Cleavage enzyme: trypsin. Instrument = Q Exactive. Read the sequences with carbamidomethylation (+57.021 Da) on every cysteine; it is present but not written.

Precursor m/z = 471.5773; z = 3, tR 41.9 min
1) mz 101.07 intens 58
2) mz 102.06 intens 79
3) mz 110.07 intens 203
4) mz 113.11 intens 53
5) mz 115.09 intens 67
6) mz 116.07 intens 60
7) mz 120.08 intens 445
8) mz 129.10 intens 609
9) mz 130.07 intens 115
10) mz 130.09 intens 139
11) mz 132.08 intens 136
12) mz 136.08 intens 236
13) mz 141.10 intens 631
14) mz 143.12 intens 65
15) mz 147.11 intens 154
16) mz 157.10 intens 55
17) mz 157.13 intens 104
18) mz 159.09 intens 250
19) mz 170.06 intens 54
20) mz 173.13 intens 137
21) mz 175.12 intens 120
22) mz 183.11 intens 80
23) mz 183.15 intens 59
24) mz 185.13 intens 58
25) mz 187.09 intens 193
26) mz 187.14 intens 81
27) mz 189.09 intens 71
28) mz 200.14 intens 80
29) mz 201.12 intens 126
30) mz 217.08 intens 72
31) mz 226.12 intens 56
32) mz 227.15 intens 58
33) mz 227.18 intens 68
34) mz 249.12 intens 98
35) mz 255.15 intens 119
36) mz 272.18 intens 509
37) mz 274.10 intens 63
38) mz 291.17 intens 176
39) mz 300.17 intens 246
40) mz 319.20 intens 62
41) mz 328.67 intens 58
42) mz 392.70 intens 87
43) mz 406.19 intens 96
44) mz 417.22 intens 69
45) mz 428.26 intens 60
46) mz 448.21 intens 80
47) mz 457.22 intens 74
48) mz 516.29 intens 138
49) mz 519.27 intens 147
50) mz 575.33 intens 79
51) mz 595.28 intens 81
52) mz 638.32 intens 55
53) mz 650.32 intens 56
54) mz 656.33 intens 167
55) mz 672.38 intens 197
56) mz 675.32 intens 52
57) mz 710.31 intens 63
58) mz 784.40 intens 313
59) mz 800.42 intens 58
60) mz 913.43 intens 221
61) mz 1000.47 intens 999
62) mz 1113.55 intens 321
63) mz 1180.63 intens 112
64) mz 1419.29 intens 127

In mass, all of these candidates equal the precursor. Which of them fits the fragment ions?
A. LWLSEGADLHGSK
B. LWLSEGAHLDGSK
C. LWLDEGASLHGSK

Option B, LWLSEGAHLDGSK.

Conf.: 0.99
Peak annotations: 1000.47 -> y10, 129.10 -> y1-H2O, 272.18 -> a2, 1113.55 -> y11, 784.40 -> y8, 159.09 -> immonium W, 300.17 -> b2, 913.43 -> y9, 110.07 -> immonium H, 291.17 -> y3, 656.33 -> y6, 147.11 -> y1, 519.27 -> y5, 130.09 -> y1-NH3, 173.13 -> int LS-CO, 201.12 -> int LS, 406.19 -> y4, 392.70 -> y8^2, 183.11 -> int LS-H2O, 448.21 -> y9-H2O^2, 102.06 -> immonium E, 457.22 -> y9^2, 217.08 -> int SE, 189.09 -> int SE-CO, 274.10 -> int SEG, 328.67 -> y6^2, 650.32 -> y12^2, 638.32 -> y6-H2O